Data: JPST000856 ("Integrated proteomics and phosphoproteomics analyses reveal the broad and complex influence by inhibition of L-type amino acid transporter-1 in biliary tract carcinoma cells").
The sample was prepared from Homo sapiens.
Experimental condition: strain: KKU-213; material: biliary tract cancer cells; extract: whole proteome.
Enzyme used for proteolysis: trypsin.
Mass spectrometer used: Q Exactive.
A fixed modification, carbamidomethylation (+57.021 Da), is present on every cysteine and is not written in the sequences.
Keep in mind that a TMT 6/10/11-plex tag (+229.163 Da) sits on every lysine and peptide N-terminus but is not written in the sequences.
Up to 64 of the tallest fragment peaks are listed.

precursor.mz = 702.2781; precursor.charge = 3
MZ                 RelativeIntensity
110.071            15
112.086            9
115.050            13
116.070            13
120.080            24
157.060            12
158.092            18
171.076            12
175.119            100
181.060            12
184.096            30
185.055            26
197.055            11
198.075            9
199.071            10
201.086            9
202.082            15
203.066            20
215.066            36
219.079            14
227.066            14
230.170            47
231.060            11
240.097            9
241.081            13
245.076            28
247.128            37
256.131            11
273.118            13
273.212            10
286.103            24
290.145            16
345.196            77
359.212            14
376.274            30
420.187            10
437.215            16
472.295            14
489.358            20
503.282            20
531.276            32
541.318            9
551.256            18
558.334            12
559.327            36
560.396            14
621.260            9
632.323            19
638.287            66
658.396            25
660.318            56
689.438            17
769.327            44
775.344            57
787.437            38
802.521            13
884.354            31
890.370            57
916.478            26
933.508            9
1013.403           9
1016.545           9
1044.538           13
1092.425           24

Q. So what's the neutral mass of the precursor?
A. Evaluating 3 × (m/z − 1.00728) gives 2103.812 Da.

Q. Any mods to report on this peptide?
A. Nope.

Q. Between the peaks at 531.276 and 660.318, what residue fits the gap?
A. Gap 129.042: glutamate (E), residue mass 129.043.

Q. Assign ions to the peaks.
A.
y1	175.119
b1	345.196
y5	638.287
b5	890.370
b4	775.344
b3	660.318
whole tag	230.170
y6	769.327
b2	531.276
y7	884.354
int. ED	245.076
int. DS-H2O	185.055
b7	1092.425
immonium F	120.080
int. DS	203.066
a2	503.282
a3	632.323
y1-NH3	158.092
y4	551.256
y3	437.215
y2	290.145
int. SN	202.082
int. ED-H2O	227.066
int. MS	219.079
y2-NH3	273.118
int. DD	231.060
y3-NH3	420.187
y5-NH3	621.260
immonium R-NH3	112.086
y8	1013.403

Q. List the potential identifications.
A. DWEDDSDEDMSNFDR
Posterior probability: 99%
Other contenders: none close

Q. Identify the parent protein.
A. Prostaglandin E synthase 3 (PTGES3, Q15185), residues 108 to 122.